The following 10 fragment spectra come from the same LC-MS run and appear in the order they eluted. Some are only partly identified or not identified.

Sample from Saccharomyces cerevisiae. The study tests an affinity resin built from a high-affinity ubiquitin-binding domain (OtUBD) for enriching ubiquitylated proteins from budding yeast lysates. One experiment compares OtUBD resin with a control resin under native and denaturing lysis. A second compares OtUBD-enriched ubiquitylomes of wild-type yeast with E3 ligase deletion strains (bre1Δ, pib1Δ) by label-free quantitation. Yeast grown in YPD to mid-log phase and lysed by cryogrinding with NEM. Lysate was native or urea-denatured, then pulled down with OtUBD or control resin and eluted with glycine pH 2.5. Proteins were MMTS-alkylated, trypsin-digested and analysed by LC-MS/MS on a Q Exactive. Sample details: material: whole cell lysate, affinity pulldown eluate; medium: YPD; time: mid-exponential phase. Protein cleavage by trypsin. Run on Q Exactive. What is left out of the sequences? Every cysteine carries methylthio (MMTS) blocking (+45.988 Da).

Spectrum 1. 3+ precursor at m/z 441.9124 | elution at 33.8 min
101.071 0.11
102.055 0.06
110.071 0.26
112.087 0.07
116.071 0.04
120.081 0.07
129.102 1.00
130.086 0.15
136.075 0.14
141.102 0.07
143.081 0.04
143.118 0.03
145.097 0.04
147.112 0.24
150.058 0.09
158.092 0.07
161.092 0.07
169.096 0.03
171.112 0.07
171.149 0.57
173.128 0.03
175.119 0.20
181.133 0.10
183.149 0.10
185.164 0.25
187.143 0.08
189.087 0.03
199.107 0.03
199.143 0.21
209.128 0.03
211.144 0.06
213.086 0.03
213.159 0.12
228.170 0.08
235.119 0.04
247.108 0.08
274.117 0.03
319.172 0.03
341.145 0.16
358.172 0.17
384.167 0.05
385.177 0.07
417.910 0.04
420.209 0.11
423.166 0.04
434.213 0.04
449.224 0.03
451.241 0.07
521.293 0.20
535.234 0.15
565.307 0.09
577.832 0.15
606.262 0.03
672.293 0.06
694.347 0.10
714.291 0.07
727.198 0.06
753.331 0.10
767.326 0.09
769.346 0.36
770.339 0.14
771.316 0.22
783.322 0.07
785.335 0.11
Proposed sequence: not identified
Precursor neutral mass: 1322.715 Da

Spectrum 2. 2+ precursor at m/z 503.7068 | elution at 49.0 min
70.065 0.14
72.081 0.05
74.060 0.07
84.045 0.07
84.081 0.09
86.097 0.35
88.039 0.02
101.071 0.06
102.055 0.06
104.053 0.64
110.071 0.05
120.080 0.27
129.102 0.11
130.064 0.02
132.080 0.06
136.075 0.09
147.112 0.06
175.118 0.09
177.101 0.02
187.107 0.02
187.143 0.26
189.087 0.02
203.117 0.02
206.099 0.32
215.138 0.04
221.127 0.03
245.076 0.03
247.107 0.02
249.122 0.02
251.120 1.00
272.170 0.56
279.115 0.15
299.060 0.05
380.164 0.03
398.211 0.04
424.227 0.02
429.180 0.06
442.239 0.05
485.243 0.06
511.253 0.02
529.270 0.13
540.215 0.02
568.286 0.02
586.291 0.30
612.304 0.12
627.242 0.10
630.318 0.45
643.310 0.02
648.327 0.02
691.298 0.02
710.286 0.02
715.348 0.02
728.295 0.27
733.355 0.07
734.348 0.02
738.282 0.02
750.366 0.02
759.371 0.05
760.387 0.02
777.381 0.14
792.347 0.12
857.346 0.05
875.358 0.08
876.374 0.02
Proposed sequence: MFTSTS(ph)PR, probability 85% or MFTST(ph)SPR, probability 10%
Too few site-determining ions to place the modification firmly.
Elemental formula: C39H64N11O16PS
Backbone bonds with an ion: 6 of 7
From protein: Dicarboxylic amino acid permease (DIP5, P53388)
Protein's organism: Saccharomyces cerevisiae
Precursor neutral mass: 1005.399 Da
Residues the ladder does not order: T5-S6
Ion assignments for the first candidate: 251.120: a2; 104.053: imm(M); 272.170: y2; 630.318: y6-H3PO4; 728.295: y6; 120.080: imm(F); 279.115: b2; 70.065: imm(P); 777.381: y7-H3PO4; 529.270: y5-H3PO4; 627.242: y5; 175.118: y1; 875.358: y7; 74.060: imm(T); 429.180: y7-H2O^2; 442.239: y4-H3PO4; 857.346: y7-H2O; 221.127: internal-FT-CO; 380.164: b3; 710.286: y6-H2O; 189.087: internal-TS; 540.215: y4; 249.122: internal-FT

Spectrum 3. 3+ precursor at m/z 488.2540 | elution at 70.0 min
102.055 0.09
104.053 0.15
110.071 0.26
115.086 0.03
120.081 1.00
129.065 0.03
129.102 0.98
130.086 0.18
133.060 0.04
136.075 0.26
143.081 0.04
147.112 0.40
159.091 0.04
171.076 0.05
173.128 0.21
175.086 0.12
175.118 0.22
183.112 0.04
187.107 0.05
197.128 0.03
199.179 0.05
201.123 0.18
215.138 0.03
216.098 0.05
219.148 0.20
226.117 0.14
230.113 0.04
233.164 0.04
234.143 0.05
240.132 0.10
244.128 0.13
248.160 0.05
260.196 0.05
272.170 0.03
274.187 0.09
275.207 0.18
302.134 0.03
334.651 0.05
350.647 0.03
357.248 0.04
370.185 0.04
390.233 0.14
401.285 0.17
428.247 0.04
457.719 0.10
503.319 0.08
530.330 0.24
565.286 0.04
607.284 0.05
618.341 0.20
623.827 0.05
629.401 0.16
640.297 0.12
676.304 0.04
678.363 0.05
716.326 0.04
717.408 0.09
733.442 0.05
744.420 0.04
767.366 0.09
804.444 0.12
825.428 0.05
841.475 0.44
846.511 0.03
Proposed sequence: NTM(ox)EKPDVELLR via the M+2 peak, probability 99%
Elemental formula: C61H105N17O22S
Backbone bonds with an ion: 7 of 11
From protein: Nuclear migration protein NUM1 (NUM1, Q00402)
Protein's organism: Saccharomyces cerevisiae
Precursor neutral mass: 1461.740 Da (M+2 peak)
Residues the ladder does not order: N1-T2, M3-K5
Ion assignments: 841.475: y7; 530.330: y4; 175.118: y1; 401.285: y3; 629.401: y5; 104.053: imm(M); 102.055: imm(E); 216.098: b2; 744.420: y6; 350.647: b6-NH3^2

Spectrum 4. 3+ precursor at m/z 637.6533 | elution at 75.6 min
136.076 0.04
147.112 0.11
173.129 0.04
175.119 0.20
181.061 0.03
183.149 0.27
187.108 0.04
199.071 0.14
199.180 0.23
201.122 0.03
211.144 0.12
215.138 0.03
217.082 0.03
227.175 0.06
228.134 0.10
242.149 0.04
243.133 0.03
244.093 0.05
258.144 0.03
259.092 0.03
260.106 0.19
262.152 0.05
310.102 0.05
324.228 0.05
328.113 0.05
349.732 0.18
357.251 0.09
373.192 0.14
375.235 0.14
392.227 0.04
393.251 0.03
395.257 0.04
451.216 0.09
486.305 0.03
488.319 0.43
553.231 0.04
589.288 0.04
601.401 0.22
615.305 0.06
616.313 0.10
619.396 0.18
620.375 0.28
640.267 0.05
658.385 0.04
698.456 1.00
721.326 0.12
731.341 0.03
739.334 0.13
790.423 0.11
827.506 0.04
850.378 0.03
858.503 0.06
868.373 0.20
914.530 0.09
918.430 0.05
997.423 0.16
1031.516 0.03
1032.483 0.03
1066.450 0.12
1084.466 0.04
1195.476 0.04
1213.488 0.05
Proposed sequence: TQAHN(deam)SVEESEPIIISR, probability 80% or TQ(deam)AHNSVEESEPIIISR, probability 15%
Too few site-determining ions to place the modification firmly.
From protein: Arrestin-related trafficking adapter 3 (ALY2, P47029)
Protein's organism: Saccharomyces cerevisiae
Precursor neutral mass: 1909.938 Da
Ion assignments for the first candidate: 698.456: y6; 488.319: y4; 183.149: internal-PI-CO; 199.180: internal-II-CO; 601.401: y5; 868.373: b8; 175.119: y1; 349.732: y6^2; 997.423: b9; 199.071: internal-ES-H2O; 375.235: y3; 739.334: b7; 1066.450: b10-H2O; 721.326: b7-H2O; 211.144: internal-PI; 914.530: y8; 227.175: internal-II; 1213.488: b11; 640.267: b6; 324.228: internal-PII; 262.152: y2; 1084.466: b10; 187.108: internal-SV; 173.129: internal-IS-CO; 553.231: b5; 1195.476: b11-H2O; 827.506: y7; 850.378: b8-H2O; 217.082: internal-ES; 201.122: internal-IS; 259.092: internal-EE

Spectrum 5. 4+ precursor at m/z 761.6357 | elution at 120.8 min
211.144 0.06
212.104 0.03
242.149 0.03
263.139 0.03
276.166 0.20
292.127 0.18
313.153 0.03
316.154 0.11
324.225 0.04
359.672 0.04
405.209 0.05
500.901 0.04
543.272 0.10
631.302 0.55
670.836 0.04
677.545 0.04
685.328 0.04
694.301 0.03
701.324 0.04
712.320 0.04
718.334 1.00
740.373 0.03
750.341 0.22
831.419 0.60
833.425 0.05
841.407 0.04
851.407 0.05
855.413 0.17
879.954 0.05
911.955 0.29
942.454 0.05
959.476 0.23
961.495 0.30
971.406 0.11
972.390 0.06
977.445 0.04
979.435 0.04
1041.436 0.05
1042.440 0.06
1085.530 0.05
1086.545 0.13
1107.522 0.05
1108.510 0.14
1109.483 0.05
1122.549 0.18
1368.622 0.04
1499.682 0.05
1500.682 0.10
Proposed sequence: APM(ox)HGHVILGSDHMPILVYQISPEETR, probability 70% or APMHGHVILGSDHM(ox)PILVYQISPEETR, probability 10%
Too few site-determining ions to place the modification firmly.
From protein: Squalene epoxidase ERG1 (ERG1, P32476)
Protein's organism: Saccharomyces cerevisiae
Precursor neutral mass: 3042.514 Da
Ion assignments for the first candidate: 718.334: y6; 831.419: y7; 631.302: y5; 961.495: b18^2; 911.955: b17^2; 959.476: y8; 750.341: b14^2; 276.166: y2; 292.127: internal-YQ; 1122.549: y9; 855.413: b16^2; 316.154: y5^2; 211.144: internal-PI; 942.454: y8-NH3; 1499.682: b14; 405.209: y3; 841.407: b8-H2O; 359.672: y6^2; 324.225: internal-PIL; 263.139: internal-VY; 242.149: internal-QI

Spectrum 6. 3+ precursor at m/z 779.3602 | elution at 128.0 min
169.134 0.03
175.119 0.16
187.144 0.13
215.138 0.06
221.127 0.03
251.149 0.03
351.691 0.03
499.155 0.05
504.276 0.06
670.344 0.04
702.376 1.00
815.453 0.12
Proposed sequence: SVN(deam)GSQDSYYTGNFIPTSLER, probability 45% or SVNGSQDSYYTGN(deam)FIPTSLER, probability 10%
Precursor neutral mass: 2335.059 Da
Ion assignments for the first candidate: 702.376: y6; 175.119: y1; 815.453: y7; 504.276: y4; 351.691: y6^2

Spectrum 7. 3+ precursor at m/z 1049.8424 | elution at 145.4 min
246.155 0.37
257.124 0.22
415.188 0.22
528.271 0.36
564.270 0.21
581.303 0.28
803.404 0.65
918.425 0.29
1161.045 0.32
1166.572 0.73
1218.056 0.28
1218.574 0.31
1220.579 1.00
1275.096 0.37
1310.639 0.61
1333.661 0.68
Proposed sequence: SAAGQLALDLAN(deam)SGDESNVISSKDWELEAR, probability 45% or SAAGQLALDLANSGDESN(deam)VISSKDWELEAR, probability 35%
Too few site-determining ions to place the modification firmly.
Precursor neutral mass: 3146.505 Da
Ion assignments for the first candidate: 1220.579: y10; 1333.661: y11; 803.404: y6; 1310.639: y24^2; 246.155: y2; 1275.096: y23^2; 528.271: b6; 1161.045: y21^2; 1218.574: y22^2; 918.425: y7; 581.303: b7-H2O; 415.188: b5; 257.124: internal-AGQ

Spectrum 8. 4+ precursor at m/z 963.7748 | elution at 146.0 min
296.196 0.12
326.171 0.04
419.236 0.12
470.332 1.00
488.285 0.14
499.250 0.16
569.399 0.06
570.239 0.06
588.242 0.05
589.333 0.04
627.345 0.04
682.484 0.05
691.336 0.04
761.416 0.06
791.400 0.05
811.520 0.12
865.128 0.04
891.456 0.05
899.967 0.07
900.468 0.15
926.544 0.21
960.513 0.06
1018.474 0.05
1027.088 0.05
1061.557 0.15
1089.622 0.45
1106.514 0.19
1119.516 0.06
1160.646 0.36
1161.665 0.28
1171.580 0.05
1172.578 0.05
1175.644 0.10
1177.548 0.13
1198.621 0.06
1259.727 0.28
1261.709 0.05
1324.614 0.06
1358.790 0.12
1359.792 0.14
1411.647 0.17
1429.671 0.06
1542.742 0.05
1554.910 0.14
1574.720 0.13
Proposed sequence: ELTEDLKLNDEEIKKPTDGKPVVVAYDELVPLIK via the M+1 peak, probability 60%
Precursor neutral mass: 3851.070 Da (M+1 peak)
Ion assignments: 470.332: y4; 1089.622: y9; 1160.646: y10; 1259.727: y11; 926.544: y8; 1411.647: b12-H2O; 499.250: internal-PTDGK; 900.468: b15^2+i; 1554.910: y14; 1359.792: y12+i; 296.196: internal-PVV; 811.520: y7; 1358.790: y12; 899.967: b15^2; 570.239: b5-H2O; 569.399: y5; 1429.671: b12; 682.484: y6; 891.456: b15-NH3^2; 1027.088: y19^2; 1542.742: b13; 588.242: b5; 1172.578: b10+i; 1171.580: b10; 326.171: b3-H2O

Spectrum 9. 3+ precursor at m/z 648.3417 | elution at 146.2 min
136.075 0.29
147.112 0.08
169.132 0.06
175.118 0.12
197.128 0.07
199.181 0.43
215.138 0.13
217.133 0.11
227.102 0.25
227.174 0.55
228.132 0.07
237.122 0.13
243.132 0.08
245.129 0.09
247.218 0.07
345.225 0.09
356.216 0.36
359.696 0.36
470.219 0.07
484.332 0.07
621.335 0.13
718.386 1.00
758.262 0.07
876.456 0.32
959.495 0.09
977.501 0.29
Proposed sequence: ILELPEN(deam)GVTGTPFEGLR, probability 90%
Elemental formula: C87H139N21O29
Backbone bonds with an ion: 8 of 17
From protein: Arrestin-related trafficking adapter 5 (ART5, P53244)
Protein's organism: Saccharomyces cerevisiae
Precursor neutral mass: 1942.003 Da
Residues the ladder does not order: L4-V9, G11-T12, F14-E15, G16-L17
Ion assignments: 718.386: y6; 227.174: b2; 199.181: a2; 356.216: b3; 359.696: y6^2; 876.456: y8; 977.501: y9; 227.102: internal-PE; 621.335: y5; 215.138: internal-LE-CO; 175.118: y1; 217.133: internal-PF-CO; 345.225: y3; 245.129: internal-PF; 959.495: y9-H2O; 243.132: internal-LE

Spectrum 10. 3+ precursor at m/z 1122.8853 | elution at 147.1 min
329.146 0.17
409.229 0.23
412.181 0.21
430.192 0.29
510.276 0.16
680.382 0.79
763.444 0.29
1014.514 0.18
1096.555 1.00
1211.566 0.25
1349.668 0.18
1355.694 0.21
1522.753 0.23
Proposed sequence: NVDTIDKLDVTGLFGGSFHHDGPFDAVTPHR via the M+2 peak, probability 90%
Elemental formula: C150H222N42O47
Backbone bonds with an ion: 8 of 30
From protein: Protein PAL1 (PAL1, Q05518)
Protein's organism: Saccharomyces cerevisiae
Precursor neutral mass: 3365.634 Da (M+2 peak)
Residues the ladder does not order: N1-D3, I5-D9, V10-H20, G22-D25, A26-V27, P29-R31
Ion assignments: 1096.555: y10; 680.382: y6; 430.192: b4; 1211.566: y11; 409.229: y3; 412.181: b4-H2O; 1014.514: b9; 329.146: b3; 510.276: y4